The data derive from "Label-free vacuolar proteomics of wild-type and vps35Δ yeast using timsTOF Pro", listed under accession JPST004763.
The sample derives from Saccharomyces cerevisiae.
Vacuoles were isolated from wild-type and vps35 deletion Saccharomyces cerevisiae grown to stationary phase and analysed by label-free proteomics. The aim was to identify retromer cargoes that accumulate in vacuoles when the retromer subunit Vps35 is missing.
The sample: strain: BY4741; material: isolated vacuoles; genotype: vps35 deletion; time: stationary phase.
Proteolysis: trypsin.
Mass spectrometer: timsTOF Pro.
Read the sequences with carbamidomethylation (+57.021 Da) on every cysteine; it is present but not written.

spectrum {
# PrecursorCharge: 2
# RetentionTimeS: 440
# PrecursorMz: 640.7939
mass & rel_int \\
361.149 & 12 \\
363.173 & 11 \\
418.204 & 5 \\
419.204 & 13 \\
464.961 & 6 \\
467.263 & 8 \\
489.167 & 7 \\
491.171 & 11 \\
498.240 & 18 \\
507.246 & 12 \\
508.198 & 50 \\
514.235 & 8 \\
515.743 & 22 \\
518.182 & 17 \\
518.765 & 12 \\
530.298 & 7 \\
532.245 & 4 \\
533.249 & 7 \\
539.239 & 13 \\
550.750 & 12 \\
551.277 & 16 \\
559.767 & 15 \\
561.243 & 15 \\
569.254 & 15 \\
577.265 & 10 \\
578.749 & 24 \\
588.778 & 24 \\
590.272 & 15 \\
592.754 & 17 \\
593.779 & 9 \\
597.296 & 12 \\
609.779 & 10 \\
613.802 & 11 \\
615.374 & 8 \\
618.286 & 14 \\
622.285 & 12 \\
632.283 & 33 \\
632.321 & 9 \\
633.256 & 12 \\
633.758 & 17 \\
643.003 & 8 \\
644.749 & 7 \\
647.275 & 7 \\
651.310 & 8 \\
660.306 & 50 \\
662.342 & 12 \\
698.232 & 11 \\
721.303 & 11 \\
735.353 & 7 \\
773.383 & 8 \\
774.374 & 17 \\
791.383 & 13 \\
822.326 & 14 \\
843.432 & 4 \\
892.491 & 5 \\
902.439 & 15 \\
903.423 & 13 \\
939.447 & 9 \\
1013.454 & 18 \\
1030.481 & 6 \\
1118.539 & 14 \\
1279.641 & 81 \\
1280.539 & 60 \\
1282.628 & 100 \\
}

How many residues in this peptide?
Residue count: 10.

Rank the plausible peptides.
- YSQELQNNER (prob. 99%)

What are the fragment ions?
ion	m/z
b3-H2O	361.149
y3	418.204
b4-NH3	491.171
y8-NH3 2+	507.246
b4	508.198
y4-H2O	514.235
y8 2+	515.743
y4	532.245
y9-NH3 2+	550.750
p-NH3 2+	632.283
y5	660.306
y6	773.383
y7	902.439
y8-NH3	1013.454
y8	1030.481

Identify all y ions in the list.
y3, y4, y5, y6, y7 and y8.